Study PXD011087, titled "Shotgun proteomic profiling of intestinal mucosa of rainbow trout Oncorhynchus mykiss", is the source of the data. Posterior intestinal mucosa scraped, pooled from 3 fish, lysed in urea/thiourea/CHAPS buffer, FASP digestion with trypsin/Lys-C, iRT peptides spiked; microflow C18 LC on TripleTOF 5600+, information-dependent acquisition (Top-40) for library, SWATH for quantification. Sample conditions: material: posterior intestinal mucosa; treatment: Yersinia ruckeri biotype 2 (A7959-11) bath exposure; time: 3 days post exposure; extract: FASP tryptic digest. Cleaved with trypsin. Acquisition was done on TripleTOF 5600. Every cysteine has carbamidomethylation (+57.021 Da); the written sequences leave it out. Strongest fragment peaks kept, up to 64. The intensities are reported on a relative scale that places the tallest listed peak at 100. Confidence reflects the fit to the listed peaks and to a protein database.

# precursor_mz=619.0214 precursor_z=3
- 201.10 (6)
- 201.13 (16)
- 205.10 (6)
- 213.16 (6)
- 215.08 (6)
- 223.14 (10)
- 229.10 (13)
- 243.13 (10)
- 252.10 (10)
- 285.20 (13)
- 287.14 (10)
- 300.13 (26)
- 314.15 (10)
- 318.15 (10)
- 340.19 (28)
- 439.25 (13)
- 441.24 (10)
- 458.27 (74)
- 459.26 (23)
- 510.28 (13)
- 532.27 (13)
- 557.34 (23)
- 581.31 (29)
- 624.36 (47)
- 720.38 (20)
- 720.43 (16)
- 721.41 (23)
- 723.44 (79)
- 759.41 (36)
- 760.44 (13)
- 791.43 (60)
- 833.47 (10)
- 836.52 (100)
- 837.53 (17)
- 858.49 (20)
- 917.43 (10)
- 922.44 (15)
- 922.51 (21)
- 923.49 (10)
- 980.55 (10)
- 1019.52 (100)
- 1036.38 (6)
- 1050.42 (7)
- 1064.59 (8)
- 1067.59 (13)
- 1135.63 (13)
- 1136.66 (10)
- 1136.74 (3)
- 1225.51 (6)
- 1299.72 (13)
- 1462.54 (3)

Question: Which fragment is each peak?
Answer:
mz,ion
458.27,y4
557.34,y5 +V
791.43,y7 +AY
1019.52,y9 +PM
510.28,y9²⁺
285.20,b3 +KGV
624.36,b6 +PIE
723.44,b7 +V
836.52,b8 +I
1064.59,b10 +PM
1135.63,b11 +A
441.24,y4-NH3
243.13,int. IE
300.13,int. PMA
340.19,int. PIE
439.25,int. VPIE

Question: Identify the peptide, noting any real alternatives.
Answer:
* KGVPIEVIPMAYVPVSR - high, 99%

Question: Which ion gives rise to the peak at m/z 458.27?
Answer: The annotation at m/z 458.27 is y4, which stands for the last 4 residues (PVSR), charge 1+.

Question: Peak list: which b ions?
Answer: b3, b6, b7, b8, b10 and b11.